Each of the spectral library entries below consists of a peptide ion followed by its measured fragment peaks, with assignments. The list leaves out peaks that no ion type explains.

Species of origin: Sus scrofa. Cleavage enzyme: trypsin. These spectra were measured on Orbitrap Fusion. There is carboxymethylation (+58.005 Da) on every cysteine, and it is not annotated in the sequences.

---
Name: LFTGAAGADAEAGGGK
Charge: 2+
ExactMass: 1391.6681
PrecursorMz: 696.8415
ms2:
  832.3802: 1.00  # y10
  903.4175: 0.77  # y11
  1132.5227: 0.61  # b13
  233.1647: 0.51  # a2
  1031.4749: 0.50  # y13
  261.1597: 0.30  # b2
  704.3218: 0.26  # y8
  974.4553: 0.23  # y12
  687.8373: 0.22  # precursor-H2O++
  775.3588: 0.20  # y9
  589.2954: 0.19  # y7
  389.2159: 0.16  # y5
  230.1131: 0.14  # int TGA
  318.1781: 0.13  # y4
  631.2969: 0.12  # y15-H2O++
  557.7601: 0.10  # y14-H2O++
  543.2939: 0.09  # b6-H2O
  362.2076: 0.09  # b3
  472.2575: 0.07  # b5-H2O
  566.7672: 0.07  # y14++
  518.2573: 0.07  # y6
  159.0762: 0.07  # int TG
  377.1820: 0.06  # int FTGA
  249.1232: 0.06  # int FT
  490.2669: 0.06  # b5
  462.2727: 0.06  # a5
  301.1509: 0.05  # y4-NH3
  561.3034: 0.05  # b6
  401.2188: 0.05  # b4-H2O
  533.3067: 0.05  # a6
Assignment confidence: firm, 99%